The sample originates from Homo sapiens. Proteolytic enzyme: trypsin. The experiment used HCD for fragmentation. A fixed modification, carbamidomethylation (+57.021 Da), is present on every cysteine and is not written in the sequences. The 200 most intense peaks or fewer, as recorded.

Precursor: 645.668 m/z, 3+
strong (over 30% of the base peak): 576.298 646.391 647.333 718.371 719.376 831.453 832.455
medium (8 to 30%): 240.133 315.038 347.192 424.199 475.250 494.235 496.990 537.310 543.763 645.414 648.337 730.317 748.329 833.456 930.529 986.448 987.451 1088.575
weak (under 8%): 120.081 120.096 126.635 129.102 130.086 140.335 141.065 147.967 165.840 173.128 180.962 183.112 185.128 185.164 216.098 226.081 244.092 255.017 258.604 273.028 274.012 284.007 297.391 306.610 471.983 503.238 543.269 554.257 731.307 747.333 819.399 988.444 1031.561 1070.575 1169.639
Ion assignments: 347.192 y3; 475.250 y4; 576.298 y5; 647.333 y6; 718.371 y7; 831.453 y8; 930.529 y9; 1031.561 y10; 244.092 b2; 748.329 b7; 129.102 y1-H2O; 130.086 y1-NH3; 1070.575 y11-H2O; 1169.639 y12-H2O; 226.081 b2-H2O; 730.317 b7-H2O; 731.307 b7-NH3; 987.451 b10-H2O; 216.098 a2; 185.128 int(LA); 120.081 F immonium; 648.337 y6 13C; 719.376 y7 13C; 832.455 y8 13C; 833.456 y8 13C2
Candidate peptides:
  N[+0.9840]QGNFSVVGTVLAATQAEK - leaning, 70%
  NQ[+0.9840]GNFSVVGTVLAATQAEK - doubtful, 20%
  NQGN[+0.9840]FSVVGTVLAATQAEK - doubtful, 5%
The doubt is over which residue is modified.
Protein's organism: Homo sapiens; Neutral mass: 1933.982 Da